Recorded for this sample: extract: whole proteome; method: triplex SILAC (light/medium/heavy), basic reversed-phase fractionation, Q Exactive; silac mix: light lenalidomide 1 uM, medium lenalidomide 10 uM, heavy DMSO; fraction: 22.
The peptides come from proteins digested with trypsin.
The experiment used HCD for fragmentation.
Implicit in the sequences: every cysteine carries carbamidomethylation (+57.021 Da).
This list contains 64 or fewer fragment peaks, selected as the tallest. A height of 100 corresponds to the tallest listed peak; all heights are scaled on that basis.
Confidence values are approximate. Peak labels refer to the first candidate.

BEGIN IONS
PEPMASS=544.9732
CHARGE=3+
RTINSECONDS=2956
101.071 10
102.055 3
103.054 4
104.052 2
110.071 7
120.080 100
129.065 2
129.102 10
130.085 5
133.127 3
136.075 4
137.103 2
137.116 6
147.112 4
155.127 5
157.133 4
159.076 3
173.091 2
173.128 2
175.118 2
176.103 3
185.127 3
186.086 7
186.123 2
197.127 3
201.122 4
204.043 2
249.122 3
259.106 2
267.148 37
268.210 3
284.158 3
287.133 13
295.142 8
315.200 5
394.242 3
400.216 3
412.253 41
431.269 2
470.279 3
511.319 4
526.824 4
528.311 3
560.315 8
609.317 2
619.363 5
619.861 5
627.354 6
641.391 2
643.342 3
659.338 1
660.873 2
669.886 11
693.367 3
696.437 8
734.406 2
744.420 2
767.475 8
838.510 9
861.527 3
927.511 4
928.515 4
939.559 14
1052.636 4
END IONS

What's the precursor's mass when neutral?
Mass (neutral) 1631.898 Da, computed as (m/z − 1.00728) × 3.

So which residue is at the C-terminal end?
Lysine, written K.

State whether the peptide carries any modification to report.
No, none to report.

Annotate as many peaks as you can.
y1 (147.112), y3 (315.200), y4 (412.253), y5 (511.319), y7 (696.437), y8 (767.475), y9 (838.510), y10 (939.559), y10^2 (470.279), y11 (1052.636), y11^2 (526.824), y13^2 (619.363), y14^2 (669.886), b2 (295.142), y1-H2O (129.102), y1-NH3 (130.085), y2-NH3 (201.122), y4-H2O (394.242), a2 (267.148), int(AG) (129.065), int(TG) (159.076), int(TA) (173.091), int(GQ) (186.086), int(GK) (186.123), int(VP) (197.127), int(FT) (249.122), int(TGQ) (287.133), int(TGQI) (400.216), imm. Q (101.071), imm. F (120.080), y13^2 iso1 (619.861)

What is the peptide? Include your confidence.
FFTGQITAAGKVPPAK, secure

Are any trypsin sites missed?
Cleavage did not occur after K11; the total is 1.

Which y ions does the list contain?
y1, y3, y4, y5, y7, y8, y9, y10, y11, y13 and y14.

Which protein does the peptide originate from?
NAD(P) transhydrogenase, mitochondrial (NNT, Q13423), residues 214 to 229.